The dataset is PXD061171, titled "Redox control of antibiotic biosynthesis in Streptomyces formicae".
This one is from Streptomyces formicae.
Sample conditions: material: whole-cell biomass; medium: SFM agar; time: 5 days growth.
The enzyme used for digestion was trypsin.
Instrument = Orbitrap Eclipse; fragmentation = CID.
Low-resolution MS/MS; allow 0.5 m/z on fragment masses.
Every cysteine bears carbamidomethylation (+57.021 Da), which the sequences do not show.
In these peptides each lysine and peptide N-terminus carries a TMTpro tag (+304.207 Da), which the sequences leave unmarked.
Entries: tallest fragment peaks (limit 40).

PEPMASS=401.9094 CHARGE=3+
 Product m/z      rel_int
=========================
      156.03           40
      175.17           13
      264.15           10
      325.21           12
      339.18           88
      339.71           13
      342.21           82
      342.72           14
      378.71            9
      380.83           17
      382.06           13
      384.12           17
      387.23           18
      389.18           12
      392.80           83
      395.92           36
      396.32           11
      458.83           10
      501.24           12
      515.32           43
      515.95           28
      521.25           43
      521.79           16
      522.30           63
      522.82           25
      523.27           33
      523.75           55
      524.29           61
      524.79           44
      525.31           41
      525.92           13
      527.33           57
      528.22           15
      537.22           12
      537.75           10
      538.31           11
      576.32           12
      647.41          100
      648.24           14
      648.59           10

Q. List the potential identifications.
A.
1) TDRPAALR - confident, 99%

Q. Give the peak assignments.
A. 175.17: y1, 527.33: y5, 264.15: y5(2+), 342.21: y6(2+), 521.25: b2, 339.18: b3(2+), 458.83: b6(2+), 515.32: b7(2+), 395.92: precursor-18(3+), 528.22: y5 M+1

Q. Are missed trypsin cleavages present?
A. No site was missed.

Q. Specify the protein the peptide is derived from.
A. Putative lipase/esterase (KY5_4260, A0A291QCH5), residues 171 to 178.

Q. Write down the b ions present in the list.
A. b2, b3, b6 and b7.